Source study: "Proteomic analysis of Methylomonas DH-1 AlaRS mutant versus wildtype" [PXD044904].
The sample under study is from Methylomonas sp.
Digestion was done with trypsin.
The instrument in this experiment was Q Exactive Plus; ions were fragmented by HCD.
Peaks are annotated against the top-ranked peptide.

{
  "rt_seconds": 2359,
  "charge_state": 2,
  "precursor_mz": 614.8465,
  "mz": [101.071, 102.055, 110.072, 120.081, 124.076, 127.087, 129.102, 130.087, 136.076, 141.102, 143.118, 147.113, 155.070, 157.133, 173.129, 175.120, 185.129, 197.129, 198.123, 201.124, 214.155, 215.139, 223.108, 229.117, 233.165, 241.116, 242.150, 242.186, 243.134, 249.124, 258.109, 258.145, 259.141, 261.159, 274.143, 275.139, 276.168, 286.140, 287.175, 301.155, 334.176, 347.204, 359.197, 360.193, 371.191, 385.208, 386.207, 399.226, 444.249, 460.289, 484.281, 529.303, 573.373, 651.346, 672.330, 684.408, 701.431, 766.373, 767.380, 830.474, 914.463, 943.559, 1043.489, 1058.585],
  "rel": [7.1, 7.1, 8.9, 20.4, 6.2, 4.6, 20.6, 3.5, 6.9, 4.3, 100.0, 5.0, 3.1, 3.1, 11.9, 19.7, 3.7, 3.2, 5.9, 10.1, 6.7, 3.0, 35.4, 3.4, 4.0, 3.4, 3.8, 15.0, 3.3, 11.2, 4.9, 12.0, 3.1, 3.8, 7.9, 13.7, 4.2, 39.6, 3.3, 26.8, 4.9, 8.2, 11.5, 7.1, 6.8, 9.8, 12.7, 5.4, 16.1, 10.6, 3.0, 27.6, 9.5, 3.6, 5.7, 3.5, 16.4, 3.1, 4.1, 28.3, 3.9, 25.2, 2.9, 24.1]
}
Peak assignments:
101.071,immonium Q
102.055,immonium E
143.118,a1
157.133,int(IA-CO)
175.120,y1
185.129,int(IA)
201.124,int(DI-CO)
214.155,int(QI-CO)
215.139,int(IE-CO)
229.117,int(DI)
242.150,int(QI)
243.134,int(IE)
258.109,int(EQ)
258.145,a2
259.141,y2-NH3
276.168,y2
286.140,b2
347.204,y3
371.191,int(IEQ)
399.226,b3
460.289,y4
484.281,int(IEQI)
573.373,y5
684.408,y6-NH3
701.431,y6
830.474,y7
943.559,y8
1058.585,y9
Possible sequences:
1. (+57.02)-IDIEQIIATR: 85%
Chemical formula: C53H93N15O18
Calculated mass: 1227.6823 Da
Precursor mass error: -3.1 ppm
Neutral mass: 1227.678 Da